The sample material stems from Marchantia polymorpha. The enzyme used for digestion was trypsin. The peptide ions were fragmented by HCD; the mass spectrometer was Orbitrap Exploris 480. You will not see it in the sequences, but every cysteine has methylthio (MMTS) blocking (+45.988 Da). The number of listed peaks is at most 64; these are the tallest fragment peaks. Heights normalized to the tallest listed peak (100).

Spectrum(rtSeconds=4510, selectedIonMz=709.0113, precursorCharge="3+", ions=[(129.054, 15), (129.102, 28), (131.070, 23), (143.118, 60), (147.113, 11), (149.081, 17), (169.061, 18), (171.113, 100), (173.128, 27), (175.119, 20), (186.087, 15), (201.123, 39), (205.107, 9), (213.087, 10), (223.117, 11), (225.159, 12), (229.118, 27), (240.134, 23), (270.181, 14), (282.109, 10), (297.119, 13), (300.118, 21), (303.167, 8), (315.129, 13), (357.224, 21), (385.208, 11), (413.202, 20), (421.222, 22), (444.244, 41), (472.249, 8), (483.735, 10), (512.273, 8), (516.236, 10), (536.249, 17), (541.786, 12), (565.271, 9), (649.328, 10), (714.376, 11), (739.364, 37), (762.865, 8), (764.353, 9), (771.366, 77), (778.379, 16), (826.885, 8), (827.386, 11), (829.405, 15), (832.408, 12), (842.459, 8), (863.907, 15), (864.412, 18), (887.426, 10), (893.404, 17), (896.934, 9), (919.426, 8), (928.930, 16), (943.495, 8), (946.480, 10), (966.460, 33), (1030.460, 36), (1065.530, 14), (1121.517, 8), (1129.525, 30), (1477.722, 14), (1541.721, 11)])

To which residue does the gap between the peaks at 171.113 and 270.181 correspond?
Measured gap 99.068 versus residue mass 99.068: a match to valine (V).

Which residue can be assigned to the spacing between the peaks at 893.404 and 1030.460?
Observed 137.056, residue mass 137.059, matched to histidine (H).

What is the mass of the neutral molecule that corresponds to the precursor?
By the relation M = (m/z − 1.00728) × 3, M is 2124.012 Da.

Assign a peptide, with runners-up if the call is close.
VAVEGQPDSIVHDIEN(deam)M(ox)VR
Conf.: very strong

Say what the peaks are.
171.113	b2
771.366	y13 2+
143.118	a2
739.364	y13-CH4SO 2+
1030.460	y8
966.460	y8-CH4SO
1129.525	y9
421.222	y3
357.224	y3-CH4SO
300.118	PDS internal
413.202	PDSI internal
175.119	y1
864.412	y15 2+ isotope
536.249	y4
893.404	y7
778.379	y6
829.405	y7-CH4SO
863.907	y15 2+
1477.722	y13-CH4SO
1065.530	y9-CH4SO
270.181	b3
315.129	EGQ internal
297.119	EGQ-H2O internal
827.386	y14-NH3 2+ isotope
714.376	y6-CH4SO
1541.721	y13
282.109	PDS-H2O internal
649.328	PDSIVH internal
565.271	y9 2+
472.249	y4-CH4SO
919.426	y16-H2O 2+
512.273	PDSIV internal
826.885	y14-NH3 2+

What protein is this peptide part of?
Dynamin-type G domain-containing protein (AXG93_3426s1280, A0A176VES3), residues 148 to 166; number of other genes with the same peptide: 1.